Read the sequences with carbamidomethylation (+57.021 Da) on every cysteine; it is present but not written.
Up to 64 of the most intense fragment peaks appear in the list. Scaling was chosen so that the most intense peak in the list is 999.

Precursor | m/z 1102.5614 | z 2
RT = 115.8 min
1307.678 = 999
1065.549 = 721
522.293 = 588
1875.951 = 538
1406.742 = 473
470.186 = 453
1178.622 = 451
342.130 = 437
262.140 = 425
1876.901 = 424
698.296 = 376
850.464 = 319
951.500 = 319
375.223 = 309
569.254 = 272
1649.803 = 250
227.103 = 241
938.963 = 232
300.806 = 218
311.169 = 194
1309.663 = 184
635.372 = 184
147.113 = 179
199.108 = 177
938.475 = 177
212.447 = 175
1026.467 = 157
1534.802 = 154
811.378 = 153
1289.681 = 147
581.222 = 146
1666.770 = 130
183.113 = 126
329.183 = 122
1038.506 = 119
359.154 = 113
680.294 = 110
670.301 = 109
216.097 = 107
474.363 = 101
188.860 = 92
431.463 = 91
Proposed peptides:
1. LSQPEDQVEINTGSALFIDK | 99%
Chemical formula: C96H154N24O35
Explained intensity: 78%
Cleavages seen: 13 of 19
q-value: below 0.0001
Protein's organism: Rattus norvegicus
Neutral mass: 2203.108 Da
Residues whose order the peaks leave open: L1-Q3, P4-D6, G13-A15
Assigned peaks: 1307.678 y12+; 1065.549 y10+; 522.293 y4+; 1875.951 y17+; 1406.742 y13+; 470.186 int(QPED); 1178.622 y11+; 342.130 int(PED); 262.140 y2+; 698.296 int(PEDQVE); 850.464 y8+; 951.500 y9+; 375.223 y3+; 569.254 int(PEDQV); 227.103 int(PE); 311.169 b3-H2O+; 635.372 y5+; 147.113 y1+; 199.108 int(PE-CO); 938.475 y17++; 1026.467 b9+; 1534.802 y14+; 1289.681 y12-H2O+; 183.113 b2-H2O+; 329.183 b3+; 670.301 b6+; 216.097 int(SQ)

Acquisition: Source species: Rattus norvegicus. Conditions of this sample: strain: Sprague-Dawley; material: liver; treatment: none (standard diet alone); dose: 0 mg/kg body weight; medium: standard diet; time: 12 weeks. Peptides were produced with trypsin as the protease. The instrument in this experiment was Q Exactive; ions were fragmented by HCD.